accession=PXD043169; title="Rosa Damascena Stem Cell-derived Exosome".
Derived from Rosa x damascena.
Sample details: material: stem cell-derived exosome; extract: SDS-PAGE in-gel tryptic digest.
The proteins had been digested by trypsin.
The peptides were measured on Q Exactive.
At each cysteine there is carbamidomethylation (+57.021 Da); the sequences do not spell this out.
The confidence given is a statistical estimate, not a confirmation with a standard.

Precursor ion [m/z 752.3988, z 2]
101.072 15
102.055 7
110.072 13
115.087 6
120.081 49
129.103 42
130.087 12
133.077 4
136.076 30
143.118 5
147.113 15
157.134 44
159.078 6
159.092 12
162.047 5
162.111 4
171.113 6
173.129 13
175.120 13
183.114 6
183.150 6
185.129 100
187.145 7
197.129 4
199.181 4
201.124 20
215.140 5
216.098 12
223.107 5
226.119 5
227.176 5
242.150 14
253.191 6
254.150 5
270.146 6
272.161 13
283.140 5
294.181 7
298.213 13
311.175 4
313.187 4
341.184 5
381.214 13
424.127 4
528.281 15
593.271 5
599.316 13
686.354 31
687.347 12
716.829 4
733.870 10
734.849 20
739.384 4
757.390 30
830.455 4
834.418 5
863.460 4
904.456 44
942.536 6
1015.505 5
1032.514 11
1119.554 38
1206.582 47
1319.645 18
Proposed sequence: IALSSQFASAFSFK
Conf.: very strong
Calculated monoisotopic mass: 1502.7769 Da
Error: +4.1 ppm
Bonds covered: 12 of 13
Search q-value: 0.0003
Source protein: Putative nepenthesin (RchiOBHm_Chr6g0291301, A0A2P6PW24)
Residues: 186-199
Assigned peaks: 101.072 imm Q; 120.081 imm F; 129.103 y1-H2O; 130.087 y1-NH3; 147.113 y1; 157.134 a2; 159.078 int. AS; 173.129 int. LS-CO; 183.114 int. LS-H2O; 185.129 b2; 201.124 int. LS; 216.098 int. SQ; 254.150 int. ALS-H2O; 272.161 int. ALS; 294.181 y2; 298.213 b3; 381.214 y3; 528.281 y4; 599.316 y5; 686.354 y6; 687.347 y13-NH3++; 739.384 y7-H2O; 757.390 y7; 904.456 y8; 1032.514 y9; 1119.554 y10; 1206.582 y11